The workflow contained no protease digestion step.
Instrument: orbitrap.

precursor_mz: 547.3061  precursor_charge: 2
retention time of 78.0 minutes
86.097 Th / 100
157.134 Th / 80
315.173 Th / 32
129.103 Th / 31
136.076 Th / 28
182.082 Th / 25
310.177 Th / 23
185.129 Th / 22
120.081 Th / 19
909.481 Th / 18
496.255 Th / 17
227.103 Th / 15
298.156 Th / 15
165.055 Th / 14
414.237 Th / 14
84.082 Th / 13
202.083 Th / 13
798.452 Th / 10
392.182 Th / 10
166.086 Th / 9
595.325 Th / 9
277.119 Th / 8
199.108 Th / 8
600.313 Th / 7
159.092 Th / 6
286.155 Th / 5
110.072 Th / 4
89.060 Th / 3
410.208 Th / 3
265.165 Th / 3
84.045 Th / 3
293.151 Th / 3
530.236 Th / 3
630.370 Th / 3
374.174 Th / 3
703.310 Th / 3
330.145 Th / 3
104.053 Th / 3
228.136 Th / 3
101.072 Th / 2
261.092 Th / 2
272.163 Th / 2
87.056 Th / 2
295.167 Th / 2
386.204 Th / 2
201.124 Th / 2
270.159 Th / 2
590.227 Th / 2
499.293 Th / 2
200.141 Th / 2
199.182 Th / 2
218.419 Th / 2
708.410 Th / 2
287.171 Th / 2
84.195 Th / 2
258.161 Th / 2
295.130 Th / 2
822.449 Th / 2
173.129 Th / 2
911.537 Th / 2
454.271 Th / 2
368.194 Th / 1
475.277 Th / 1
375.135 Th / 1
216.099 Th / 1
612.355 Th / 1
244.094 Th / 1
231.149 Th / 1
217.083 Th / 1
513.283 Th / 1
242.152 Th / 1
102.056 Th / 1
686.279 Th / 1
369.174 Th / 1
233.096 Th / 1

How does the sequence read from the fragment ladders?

A precursor at m/z 547.3061 with charge 2+ means a neutral mass of 1092.598 Da.

Start at 19.018 (water plus a proton) and follow the y series from the C-terminus:
y1 182.082: +163.064 = Y
y2 310.177: +128.095 = K
y3 496.255: +186.078 = W
y4 595.325: +99.070 = V
y5 708.410: +113.085 = L/I
y6 822.449: +114.039 = N
y7 909.481: +87.032 = S
Subtract the last y ion from the whole peptide (MH+): 184.12 = a gap that could be A + L/I

b series from the N-terminal end, starting value H+ (1.007):
b2 185.129: +184.122 = a gap that could be A + L/I
b3 272.163: +87.034 = S
b4 386.204: +114.041 = N
b5 499.293: +113.089 = L/I

From these steps alone: [184.122 Da]SNLVWKY. L = Leu or Ile.

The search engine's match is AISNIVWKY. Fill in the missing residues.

184.122: AI, 184.121 by calculation
Whole peptide: calculated 1092.597 Da, measured 1092.598.

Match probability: 99%
Ions assigned:
- immonium K-NH3, 84.08
- immonium L/I, 86.10
- immonium N, 87.06
- immonium Y, 136.08
- a2, 157.13
- immonium W, 159.09
- int. IS-CO, 173.13
- y1, 182.08
- b2, 185.13
- int. NI-CO, 200.14
- int. IS, 201.12
- int. SN, 202.08
- int. NI, 228.14
- int. VW-CO, 258.16
- b3, 272.16
- int. VW, 286.16
- y2-NH3, 293.15
- y2, 310.18
- b4-H2O, 368.19
- b4-NH3, 369.17
- b4, 386.20
- int. SNIV, 414.24
- y3, 496.26
- b5, 499.29
- int. NIVW, 513.28
- y4, 595.33
- y5, 708.41
- y6, 822.45
- y7, 909.48